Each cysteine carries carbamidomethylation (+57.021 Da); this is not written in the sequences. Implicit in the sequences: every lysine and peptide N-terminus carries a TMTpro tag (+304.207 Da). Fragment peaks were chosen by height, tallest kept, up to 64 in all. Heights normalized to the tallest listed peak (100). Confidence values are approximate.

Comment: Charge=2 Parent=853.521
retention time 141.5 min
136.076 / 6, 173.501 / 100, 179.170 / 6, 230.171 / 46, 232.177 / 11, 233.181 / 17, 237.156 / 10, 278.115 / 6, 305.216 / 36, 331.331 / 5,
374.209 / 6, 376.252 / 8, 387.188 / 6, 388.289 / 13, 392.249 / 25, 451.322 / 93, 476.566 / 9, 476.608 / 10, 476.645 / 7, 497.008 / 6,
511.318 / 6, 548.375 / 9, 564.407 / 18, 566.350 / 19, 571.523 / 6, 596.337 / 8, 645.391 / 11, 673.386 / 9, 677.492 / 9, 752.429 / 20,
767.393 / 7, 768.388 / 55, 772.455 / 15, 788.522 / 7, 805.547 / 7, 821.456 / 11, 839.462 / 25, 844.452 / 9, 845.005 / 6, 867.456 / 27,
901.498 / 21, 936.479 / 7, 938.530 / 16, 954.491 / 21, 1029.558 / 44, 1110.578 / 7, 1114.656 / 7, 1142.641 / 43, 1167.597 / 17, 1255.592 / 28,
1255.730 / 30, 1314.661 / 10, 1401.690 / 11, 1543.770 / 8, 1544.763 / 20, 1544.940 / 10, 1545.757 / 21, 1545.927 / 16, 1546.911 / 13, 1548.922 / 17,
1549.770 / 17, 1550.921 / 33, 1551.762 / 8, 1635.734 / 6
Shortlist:
1. EPAGLEQILK (confidence 98%)
Mods: only the fixed ones
Chemical formula: C65[13C]14H134N14[15N]4O22
Calculated monoisotopic mass: 1705.0271 Da
Intensity explained: 29%
Bonds covered: 5 of 9
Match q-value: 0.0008
From protein: Importin-4 (Ipo4, Q8VI75)
Residues: 2-11
Order taken from the database: E1-L5
Interpreted peaks:
136.076 / 6 <n/a>, 173.501 / 100 <n/a>, 179.170 / 6 <n/a>, 230.171 / 46 <n/a>, 232.177 / 11 <n/a>, 233.181 / 17 <n/a>, 237.156 / 10 <n/a>, 278.115 / 6 <n/a>, 305.216 / 36 <intact tag>, 331.331 / 5 <n/a>,
374.209 / 6 <n/a>, 376.252 / 8 <n/a>, 387.188 / 6 <n/a>, 388.289 / 13 <n/a>, 392.249 / 25 <n/a>, 451.322 / 93 <y1>, 476.566 / 9 <n/a>, 476.608 / 10 <n/a>, 476.645 / 7 <n/a>, 497.008 / 6 <n/a>,
511.318 / 6 <n/a>, 548.375 / 9 <n/a>, 564.407 / 18 <y2>, 566.350 / 19 <n/a>, 571.523 / 6 <n/a>, 596.337 / 8 <n/a>, 645.391 / 11 <n/a>, 673.386 / 9 <n/a>, 677.492 / 9 <y3>, 752.429 / 20 <n/a>,
767.393 / 7 <n/a>, 768.388 / 55 <n/a>, 772.455 / 15 <b5>, 788.522 / 7 <y4-NH3>, 805.547 / 7 <y4>, 821.456 / 11 <n/a>, 839.462 / 25 <n/a>, 844.452 / 9 <n/a>, 845.005 / 6 <precursor-NH3(2+)>, 867.456 / 27 <n/a>,
901.498 / 21 <b6>, 936.479 / 7 <n/a>, 938.530 / 16 <n/a>, 954.491 / 21 <n/a>, 1029.558 / 44 <b7>, 1110.578 / 7 <n/a>, 1114.656 / 7 <n/a>, 1142.641 / 43 <b8>, 1167.597 / 17 <n/a>, 1255.592 / 28 <n/a>,
1255.730 / 30 <b9>, 1314.661 / 10 <n/a>, 1401.690 / 11 <n/a>, 1543.770 / 8 <n/a>, 1544.763 / 20 <n/a>, 1544.940 / 10 <n/a>, 1545.757 / 21 <n/a>, 1545.927 / 16 <n/a>, 1546.911 / 13 <n/a>, 1548.922 / 17 <n/a>,
1549.770 / 17 <n/a>, 1550.921 / 33 <n/a>, 1551.762 / 8 <n/a>, 1635.734 / 6 <n/a>
Another precursor seems to contribute: SFGGDVSWDK (2+, m/z 853.46): 566.350 (y2); 596.337 (b3); 752.429 (y3); 768.388 (b5); 839.462 (y4); 867.456 (b6); 938.530 (y5); 954.491 (b7); 1110.578 (y7); 1167.597 (y8); 1255.592 (b9)

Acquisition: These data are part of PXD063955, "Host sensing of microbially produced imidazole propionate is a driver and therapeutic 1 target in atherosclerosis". Sampled organism(s): Mus musculus. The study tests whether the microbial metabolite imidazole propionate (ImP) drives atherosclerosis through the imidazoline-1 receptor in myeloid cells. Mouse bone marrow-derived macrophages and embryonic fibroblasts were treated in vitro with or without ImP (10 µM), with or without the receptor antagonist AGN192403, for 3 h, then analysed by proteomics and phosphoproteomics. Digestion enzyme: trypsin. Spectra were recorded on Orbitrap Fusion using HCD fragmentation.